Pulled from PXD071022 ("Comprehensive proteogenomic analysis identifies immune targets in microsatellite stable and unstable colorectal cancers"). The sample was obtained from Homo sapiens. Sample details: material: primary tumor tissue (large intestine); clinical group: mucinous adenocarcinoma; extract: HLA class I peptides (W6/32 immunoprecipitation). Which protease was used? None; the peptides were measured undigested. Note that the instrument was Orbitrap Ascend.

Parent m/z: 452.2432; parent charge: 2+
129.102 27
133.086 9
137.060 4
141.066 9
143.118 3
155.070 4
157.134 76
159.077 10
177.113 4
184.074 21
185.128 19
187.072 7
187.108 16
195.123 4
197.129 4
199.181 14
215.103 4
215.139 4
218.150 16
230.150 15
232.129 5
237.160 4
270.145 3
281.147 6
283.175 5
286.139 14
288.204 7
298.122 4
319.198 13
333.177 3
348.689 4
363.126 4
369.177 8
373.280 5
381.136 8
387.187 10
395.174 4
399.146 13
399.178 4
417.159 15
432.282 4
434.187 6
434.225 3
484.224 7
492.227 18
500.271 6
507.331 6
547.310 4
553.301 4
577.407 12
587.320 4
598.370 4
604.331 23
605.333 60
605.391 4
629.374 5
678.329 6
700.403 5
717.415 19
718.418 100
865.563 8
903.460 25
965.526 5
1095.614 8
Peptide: GELGTLTNV [fairly high, 90%]
Mods: none
Elemental formula: C38H66N10O15
Monoisotopic mass: 902.4709 Da
Precursor mass error: +1.0 ppm
Backbone bonds with an ion: 5 of 8
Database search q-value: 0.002
Protein match: Deoxyribose-phosphate aldolase (DERA, Q9Y315)
Protein positions: 194-202
Protein's organism: Homo sapiens
Observed mass: 902.472 Da
Peak identities: 232.13 is y2, 333.18 is y3, 547.31 is y5, 604.33 is y6, 717.42 is y7, 187.07 is b2, 215.10 is y2-NH3, 553.30 is b6-H2O, 159.08 is a2